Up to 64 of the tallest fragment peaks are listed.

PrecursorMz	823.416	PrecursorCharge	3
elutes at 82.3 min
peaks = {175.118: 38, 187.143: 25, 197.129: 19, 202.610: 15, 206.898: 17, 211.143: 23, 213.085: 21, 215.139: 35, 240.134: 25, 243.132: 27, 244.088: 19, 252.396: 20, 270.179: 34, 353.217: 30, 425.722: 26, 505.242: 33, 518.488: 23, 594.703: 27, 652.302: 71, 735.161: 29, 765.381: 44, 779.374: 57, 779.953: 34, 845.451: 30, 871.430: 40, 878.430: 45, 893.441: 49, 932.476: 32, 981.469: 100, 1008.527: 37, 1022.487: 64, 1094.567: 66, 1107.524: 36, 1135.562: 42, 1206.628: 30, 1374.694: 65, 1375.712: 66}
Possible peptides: {"GAHTLDLSGELPAALEQIFDSQR": "90%"}
PTMs: none | Monoisotopic mass: 2467.2343 Da | Bond coverage: 10 of 22 | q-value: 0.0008 | Source protein: Galectin-3-binding protein (CANT1, A0A8C0RWJ2) | Precursor neutral mass: 2467.226 Da
Fragment annotation: 175.12: y(1)+; 187.14: int(TL-CO); 197.13: int(TL-H2O); 211.14: int(LP); 215.14: int(TL); 240.13: int(PAA); 243.13: int(EL); 353.22: int(LPAA); 505.24: y(4)+; 652.30: y(5)+; 765.38: y(6)+; 893.44: y(7)+; 981.47: b(10)+; 1022.49: y(8)+; 1094.57: b(11)+; 1135.56: y(9)+; 1206.63: y(10)+; 1374.69: y(12)+

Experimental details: Species of origin: Canis lupus familiaris. The study asks how oncogenic hepatocytes trigger cell competition through FGF21, and whether S-nitrosylation of ASK1 drives this. This proteomics run maps S-nitrosylated cysteines on FLAG-tagged canine ASK1 from MDCK cells after tetracycline-induced Scrib knockdown. Recorded for this sample: strain: MDCK; material: cells; genotype: FLAG-tagged ASK1 stable expression with tetracycline-inducible Scrib shRNA; extract: biotin switch, anti-FLAG immunoprecipitation of ASK1, trypsin digest. Digestion of the proteins employed trypsin. Mass spectrometer used: Q Exactive.